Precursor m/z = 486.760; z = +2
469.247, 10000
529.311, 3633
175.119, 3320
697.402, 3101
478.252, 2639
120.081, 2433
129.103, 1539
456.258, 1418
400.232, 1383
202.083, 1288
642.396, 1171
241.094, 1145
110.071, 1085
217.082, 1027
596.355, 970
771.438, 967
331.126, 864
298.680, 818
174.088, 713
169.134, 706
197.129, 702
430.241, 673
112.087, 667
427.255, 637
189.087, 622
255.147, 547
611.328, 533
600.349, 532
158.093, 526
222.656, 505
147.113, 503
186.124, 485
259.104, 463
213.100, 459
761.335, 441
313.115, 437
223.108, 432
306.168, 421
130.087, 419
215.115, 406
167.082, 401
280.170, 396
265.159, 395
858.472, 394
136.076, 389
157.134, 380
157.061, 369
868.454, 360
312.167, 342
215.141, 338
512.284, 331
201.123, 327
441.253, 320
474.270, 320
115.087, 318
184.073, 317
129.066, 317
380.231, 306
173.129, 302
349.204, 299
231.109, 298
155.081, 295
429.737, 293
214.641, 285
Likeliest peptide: NSELPKER, confident, 99%
Modified residues: none
Formula: C40H69N13O15
Calculated mass: 971.5036 Da
Explained intensity: 26%
Backbone bonds with an ion: 5 of 7
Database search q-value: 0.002
Source protein: Laminin subunit alpha-3 (LAMA3, Q16787)
Residues: 2661-2668
Protein's organism: Homo sapiens
Precursor neutral mass: 971.505 Da
Residues the ladder does not order: P5-E7
Fragment annotation: R-NH3 immonium 112.09; y1-NH3+ 158.09; a2+ 174.09; y1+ 175.12; b2-H2O+ 184.07; b2+ 202.08; y4++ 265.16; b3-H2O+ 313.12; b3+ 331.13; y7++ 429.74; y4-NH3+ 512.28; y4+ 529.31; y5+ 642.40; y6+ 771.44; y7+ 858.47

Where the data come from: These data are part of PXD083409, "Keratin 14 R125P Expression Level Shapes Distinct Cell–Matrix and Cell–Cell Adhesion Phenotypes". The material is from Homo sapiens. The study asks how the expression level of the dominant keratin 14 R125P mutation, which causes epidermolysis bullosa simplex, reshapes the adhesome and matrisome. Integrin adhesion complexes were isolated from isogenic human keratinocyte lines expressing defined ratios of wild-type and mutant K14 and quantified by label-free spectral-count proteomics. Sample conditions: material: integrin adhesion complexes from keratinocytes; time: 72 h culture; extract: DTBP-crosslinked integrin adhesion complex isolation, in-gel trypsin digestion. Digestion protease: trypsin. The mass spectrometer was Q Exactive HF.